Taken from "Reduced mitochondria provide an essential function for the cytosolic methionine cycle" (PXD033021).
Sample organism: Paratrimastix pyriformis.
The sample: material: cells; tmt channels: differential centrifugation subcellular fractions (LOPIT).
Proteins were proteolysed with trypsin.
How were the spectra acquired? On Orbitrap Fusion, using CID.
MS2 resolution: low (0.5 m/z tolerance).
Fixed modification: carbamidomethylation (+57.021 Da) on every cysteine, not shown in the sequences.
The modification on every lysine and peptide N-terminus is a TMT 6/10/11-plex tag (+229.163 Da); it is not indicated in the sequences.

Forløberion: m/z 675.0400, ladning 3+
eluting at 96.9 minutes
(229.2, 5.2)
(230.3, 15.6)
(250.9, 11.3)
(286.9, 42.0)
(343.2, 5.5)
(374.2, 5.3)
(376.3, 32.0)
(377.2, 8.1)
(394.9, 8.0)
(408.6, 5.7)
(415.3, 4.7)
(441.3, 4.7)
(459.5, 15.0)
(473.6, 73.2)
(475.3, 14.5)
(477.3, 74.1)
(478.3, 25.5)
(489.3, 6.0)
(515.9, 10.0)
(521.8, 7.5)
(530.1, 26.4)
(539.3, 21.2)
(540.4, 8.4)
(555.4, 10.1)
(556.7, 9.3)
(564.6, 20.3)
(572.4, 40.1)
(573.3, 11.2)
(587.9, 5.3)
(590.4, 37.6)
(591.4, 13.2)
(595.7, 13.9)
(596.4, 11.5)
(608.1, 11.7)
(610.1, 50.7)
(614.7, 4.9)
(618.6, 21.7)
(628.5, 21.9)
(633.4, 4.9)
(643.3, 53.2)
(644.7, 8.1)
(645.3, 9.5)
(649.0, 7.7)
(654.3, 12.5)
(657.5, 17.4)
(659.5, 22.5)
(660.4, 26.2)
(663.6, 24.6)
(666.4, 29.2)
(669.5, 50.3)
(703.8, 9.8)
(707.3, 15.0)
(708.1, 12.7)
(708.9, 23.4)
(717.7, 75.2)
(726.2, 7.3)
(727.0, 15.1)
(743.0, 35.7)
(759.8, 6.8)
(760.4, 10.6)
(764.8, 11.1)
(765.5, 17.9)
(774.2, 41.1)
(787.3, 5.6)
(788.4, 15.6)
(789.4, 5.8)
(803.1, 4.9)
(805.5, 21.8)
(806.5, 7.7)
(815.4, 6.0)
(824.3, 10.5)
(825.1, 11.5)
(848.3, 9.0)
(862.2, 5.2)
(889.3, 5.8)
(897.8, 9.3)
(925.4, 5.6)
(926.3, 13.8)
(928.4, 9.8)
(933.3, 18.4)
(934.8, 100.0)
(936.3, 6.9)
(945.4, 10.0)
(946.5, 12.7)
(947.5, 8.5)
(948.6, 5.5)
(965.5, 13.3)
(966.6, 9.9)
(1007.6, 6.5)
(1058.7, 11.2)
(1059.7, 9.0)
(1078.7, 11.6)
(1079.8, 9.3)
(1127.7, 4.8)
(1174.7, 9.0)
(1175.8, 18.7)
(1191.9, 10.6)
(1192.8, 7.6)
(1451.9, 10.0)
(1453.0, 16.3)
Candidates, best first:
1. ARDPFELCQSLTK [0.99]
Mods: only the fixed ones | Precursor error: +0.4 ppm | Explained intensity: 42% | Cleavages seen: 9 of 12 | From protein: CCR4-NOT transcription complex subunit 10 (PAPYR_8443, A0ABQ8UF71) | Neutral mass: 2022.098 Da
Peak identities:
| m/z | ion |
|---|---|
| 376.3 | y1 |
| 477.3 | y2 |
| 590.4 | y3 |
| 805.5 | y5 |
| 965.5 | y6 |
| 1078.7 | y7 |
| 1451.9 | y10 |
| 862.2 | y12++ |
| 229.2 | b2++ |
| 572.4 | b3 |
| 286.9 | b3++ |
| 945.4 | b6 |
| 473.6 | b6++ |
| 1058.7 | b7 |
| 530.1 | b7++ |
| 610.1 | b8++ |
| 717.7 | b10++ |
| 774.2 | b11++ |
| 824.3 | b12++ |
| 660.4 | y4-NH3 |
| 815.4 | b12-H2O++ |
| 377.2 | y1 M+1 |
| 478.3 | y2 M+1 |
| 573.3 | b3 M+1 |
| 591.4 | y3 M+1 |
| 806.5 | y5 M+1 |
| 966.6 | y6 M+1 |
| 1059.7 | b7 M+1 |
| 1079.8 | y7 M+1 |